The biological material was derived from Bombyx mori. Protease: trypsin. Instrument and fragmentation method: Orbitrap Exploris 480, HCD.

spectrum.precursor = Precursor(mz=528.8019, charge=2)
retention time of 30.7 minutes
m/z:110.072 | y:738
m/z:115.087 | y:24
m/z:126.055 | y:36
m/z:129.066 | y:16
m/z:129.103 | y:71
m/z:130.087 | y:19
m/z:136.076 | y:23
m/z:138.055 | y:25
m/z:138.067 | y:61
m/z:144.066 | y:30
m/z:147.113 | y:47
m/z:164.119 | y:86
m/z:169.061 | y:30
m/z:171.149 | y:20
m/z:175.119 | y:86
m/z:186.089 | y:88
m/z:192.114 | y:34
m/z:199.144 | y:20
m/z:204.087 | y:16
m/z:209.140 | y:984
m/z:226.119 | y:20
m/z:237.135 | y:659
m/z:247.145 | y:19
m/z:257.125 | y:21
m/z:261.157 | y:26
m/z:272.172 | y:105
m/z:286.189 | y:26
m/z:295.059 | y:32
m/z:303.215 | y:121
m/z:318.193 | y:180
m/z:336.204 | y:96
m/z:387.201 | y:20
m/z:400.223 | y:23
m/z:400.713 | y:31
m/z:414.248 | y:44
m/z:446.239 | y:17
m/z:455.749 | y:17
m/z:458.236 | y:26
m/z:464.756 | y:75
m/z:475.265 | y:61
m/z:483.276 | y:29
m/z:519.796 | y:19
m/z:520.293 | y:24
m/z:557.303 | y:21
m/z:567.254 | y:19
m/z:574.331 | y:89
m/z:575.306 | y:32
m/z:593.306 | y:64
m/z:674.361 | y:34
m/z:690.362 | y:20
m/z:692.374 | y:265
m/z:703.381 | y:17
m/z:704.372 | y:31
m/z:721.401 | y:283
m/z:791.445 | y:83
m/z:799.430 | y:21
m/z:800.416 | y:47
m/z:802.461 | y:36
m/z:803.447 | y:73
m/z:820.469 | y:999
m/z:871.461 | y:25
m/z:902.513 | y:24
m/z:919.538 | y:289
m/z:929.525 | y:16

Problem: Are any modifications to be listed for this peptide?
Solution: No modifications to list.

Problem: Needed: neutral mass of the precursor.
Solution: 1055.589 Da; that is (m/z − 1.00728) times 2.

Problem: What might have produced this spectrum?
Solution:
- HVVFVGDRK	0.99

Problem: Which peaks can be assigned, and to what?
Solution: immonium H = 110.07; y1-H2O+ = 129.10; y1-NH3+ = 130.09; y1+ = 147.11; VV-CO internal = 171.15; VV internal = 199.14; a2+ = 209.14; b2+ = 237.14; VF internal = 247.15; y2-NH3+ = 286.19; y2+ = 303.22; b3-H2O+ = 318.19; b3+ = 336.20; b8++ = 455.75; y4-NH3+ = 458.24; y4+ = 475.27; b4+ = 483.28; prec-H2O++ = 519.80; prec-NH3++ = 520.29; y5-NH3+ = 557.30; y5+ = 574.33; y6-NH3+ = 704.37; y6+ = 721.40; y7-H2O+ = 802.46; y7-NH3+ = 803.45; y7+ = 820.47; y8-NH3+ = 902.51; y8+ = 919.54

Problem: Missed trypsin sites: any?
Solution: Number missed: 1, directly after R8.